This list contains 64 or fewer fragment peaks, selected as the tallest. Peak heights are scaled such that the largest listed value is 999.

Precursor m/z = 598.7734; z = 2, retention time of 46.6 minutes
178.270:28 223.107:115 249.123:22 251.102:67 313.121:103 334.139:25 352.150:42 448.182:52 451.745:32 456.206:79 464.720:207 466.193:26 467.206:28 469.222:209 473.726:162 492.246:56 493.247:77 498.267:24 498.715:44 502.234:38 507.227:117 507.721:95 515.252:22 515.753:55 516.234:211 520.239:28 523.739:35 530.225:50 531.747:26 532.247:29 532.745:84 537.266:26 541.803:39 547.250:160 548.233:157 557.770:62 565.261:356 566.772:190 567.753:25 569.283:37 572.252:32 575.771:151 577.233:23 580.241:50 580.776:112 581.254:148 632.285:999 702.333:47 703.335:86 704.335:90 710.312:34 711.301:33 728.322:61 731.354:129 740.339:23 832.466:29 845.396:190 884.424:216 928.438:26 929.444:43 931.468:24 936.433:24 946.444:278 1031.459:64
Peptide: SYTNVYRM(+15.99)F
Match confidence: very high, 99%
Runners-up: none
Calculated monoisotopic mass: 1195.5332 Da; Share of listed intensity explained: 72%; Protein match: Glycine N-acyltransferase-like protein 1 (GLYATL1, Q969I3); Measured neutral mass: 1195.532 Da; Residues the ladder does not order: S1-Y2
Identified fragments: a2+ (223.107), y2-CH4SO+ (249.123), b2+ (251.102), y2+ (313.121), b3-H2O+ (334.139), b3+ (352.150), b4-H2O+ (448.182), y7-H2O++ (464.720), b4+ (466.193), int(YRM(+15.99)) (467.206), y3+ (469.222), y7++ (473.726), b8-H2O++ (507.227), b8-NH3++ (507.721), b8++ (516.234), a5+ (537.266), b5-H2O+ (547.250), b5-NH3+ (548.233), b5+ (565.261), parent-CH4SO++ (566.772), y4+ (632.285), b6-H2O+ (710.312), b6-NH3+ (711.301), b6+ (728.322), y5+ (731.354), y6+ (845.396), b7+ (884.424), y7-H2O+ (928.438), y7+ (946.444), b8+ (1031.459)

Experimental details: In terms of species, the sample is from Homo sapiens. HLA class I and II immunoaffinity purification (W6/32, Tü39, L243); peptides analysed in technical replicates on nanoElute-timsTOF Pro in PASEF mode with CID, or on Ultimate 3000-Orbitrap Fusion Lumos with CID/HCD, 90 min gradient. Recorded for this sample: extract: HLA ligand immunoaffinity purification; method: Orbitrap Fusion Lumos DDA. No protease was used to prepare these peptides. The data were collected using CID fragmentation.